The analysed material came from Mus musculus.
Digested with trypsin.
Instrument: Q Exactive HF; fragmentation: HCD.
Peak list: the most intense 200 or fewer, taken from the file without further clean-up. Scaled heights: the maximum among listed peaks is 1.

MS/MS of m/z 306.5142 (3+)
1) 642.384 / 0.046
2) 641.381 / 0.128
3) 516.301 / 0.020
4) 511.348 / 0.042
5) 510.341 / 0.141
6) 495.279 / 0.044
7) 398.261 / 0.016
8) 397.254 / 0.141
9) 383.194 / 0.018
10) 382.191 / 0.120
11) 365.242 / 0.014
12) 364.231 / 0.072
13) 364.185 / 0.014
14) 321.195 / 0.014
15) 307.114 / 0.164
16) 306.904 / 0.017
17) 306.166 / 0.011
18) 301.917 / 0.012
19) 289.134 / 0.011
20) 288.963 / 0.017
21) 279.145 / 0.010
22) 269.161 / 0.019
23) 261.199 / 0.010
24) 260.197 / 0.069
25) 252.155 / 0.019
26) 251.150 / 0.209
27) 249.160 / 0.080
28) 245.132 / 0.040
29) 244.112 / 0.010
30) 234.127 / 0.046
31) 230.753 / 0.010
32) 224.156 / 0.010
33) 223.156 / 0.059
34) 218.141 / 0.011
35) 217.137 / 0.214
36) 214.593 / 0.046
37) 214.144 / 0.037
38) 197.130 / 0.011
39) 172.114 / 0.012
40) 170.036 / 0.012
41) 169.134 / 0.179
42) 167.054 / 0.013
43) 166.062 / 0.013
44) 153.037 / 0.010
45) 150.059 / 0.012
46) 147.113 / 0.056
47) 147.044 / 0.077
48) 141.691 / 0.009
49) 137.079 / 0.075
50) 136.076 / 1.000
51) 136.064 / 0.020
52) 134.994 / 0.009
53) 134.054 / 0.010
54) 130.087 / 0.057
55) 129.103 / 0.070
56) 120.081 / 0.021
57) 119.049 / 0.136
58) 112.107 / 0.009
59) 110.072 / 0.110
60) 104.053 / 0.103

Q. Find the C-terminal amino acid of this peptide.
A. Lysine, symbol K.

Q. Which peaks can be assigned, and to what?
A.
| m/z | ion |
|---|---|
| 104.05 | imm M |
| 110.07 | imm H |
| 129.10 | y1-H2O |
| 130.09 | y1-NH3 |
| 136.08 | imm Y |
| 137.08 | imm Y iso1 |
| 147.11 | y1 |
| 217.14 | internal LM-CO |
| 218.14 | internal LM-CO iso1 |
| 223.16 | internal IH-CO |
| 245.13 | internal LM |
| 249.16 | a2 |
| 251.15 | internal IH |
| 252.16 | internal IH iso1 |
| 260.20 | y2 |
| 261.20 | y2 iso1 |
| 321.20 | y5²⁺ |
| 382.19 | internal MIH |
| 383.19 | internal MIH iso1 |
| 397.25 | y3 |
| 398.26 | y3 iso1 |
| 510.34 | y4 |
| 511.35 | y4 iso1 |
| 641.38 | y5 |
| 642.38 | y5 iso1 |

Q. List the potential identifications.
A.
- YLMIHLK (confidence 99%)

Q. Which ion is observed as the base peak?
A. Identity of m/z 136.076: imm Y - the immonium ion of tyrosine.

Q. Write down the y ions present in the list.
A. y1, y2, y3, y4 and y5.

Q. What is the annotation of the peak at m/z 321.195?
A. For m/z 321.195, the assignment is y5²⁺: the last 5 residues (MIHLK), charge 2+.

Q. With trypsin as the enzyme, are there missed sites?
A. The peptide contains none.